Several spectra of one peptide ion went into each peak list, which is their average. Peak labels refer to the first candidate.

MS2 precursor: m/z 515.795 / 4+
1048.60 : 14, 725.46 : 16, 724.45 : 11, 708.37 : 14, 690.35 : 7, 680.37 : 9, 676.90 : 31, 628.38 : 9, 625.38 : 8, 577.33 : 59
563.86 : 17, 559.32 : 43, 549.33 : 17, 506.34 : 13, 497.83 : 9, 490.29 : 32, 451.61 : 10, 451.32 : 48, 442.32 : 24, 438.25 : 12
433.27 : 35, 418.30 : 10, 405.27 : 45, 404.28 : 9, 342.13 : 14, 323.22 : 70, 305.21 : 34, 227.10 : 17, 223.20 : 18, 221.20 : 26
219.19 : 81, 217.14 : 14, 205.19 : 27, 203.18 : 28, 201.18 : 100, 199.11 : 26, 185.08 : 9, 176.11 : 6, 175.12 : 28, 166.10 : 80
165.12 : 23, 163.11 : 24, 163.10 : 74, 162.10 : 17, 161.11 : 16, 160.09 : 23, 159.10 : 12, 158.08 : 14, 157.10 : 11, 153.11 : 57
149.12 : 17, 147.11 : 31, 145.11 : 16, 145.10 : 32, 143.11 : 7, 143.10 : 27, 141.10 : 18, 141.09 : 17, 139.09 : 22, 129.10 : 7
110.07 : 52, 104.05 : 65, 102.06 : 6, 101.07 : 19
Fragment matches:
* 101.07 = Imm-Q
* 102.06 = Imm-E
* 104.05 = Imm-M
* 305.21 = tag ion
* 342.13 = int(PED)
* 405.27 = a1
* 433.27 = b1
* 442.32 = y2^2+
* 451.32 = y1
* 451.61 = y6^3+
* 490.29 = b2
* 497.83 = y3-NH3^2+
* 506.34 = y3^2+
* 549.33 = a3
* 559.32 = b3-H2O
* 563.86 = y4^2+
* 577.33 = b3
* 628.38 = y5^2+
* 676.90 = y6^2+
* 680.37 = a4
* 708.37 = b4
Top candidate: [+304.2054]-QGSMPEDQK[+304.2054]K[+304.2054] - 99%
Mods: an iTRAQ 8-plex tag on the N-terminus, an iTRAQ 8-plex tag on K9 and an iTRAQ 8-plex tag on K10
Formula: C67[13C]21H150N23[15N]3O27S
Share of listed intensity explained: 33%
Bond coverage: 9 of 9
Protein: Periplasmic chaperone PpiD (ppiD, P0ADY1)
Protein's organism: Escherichia coli

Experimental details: Sample organism: Escherichia coli. Fragmentation used: HCD.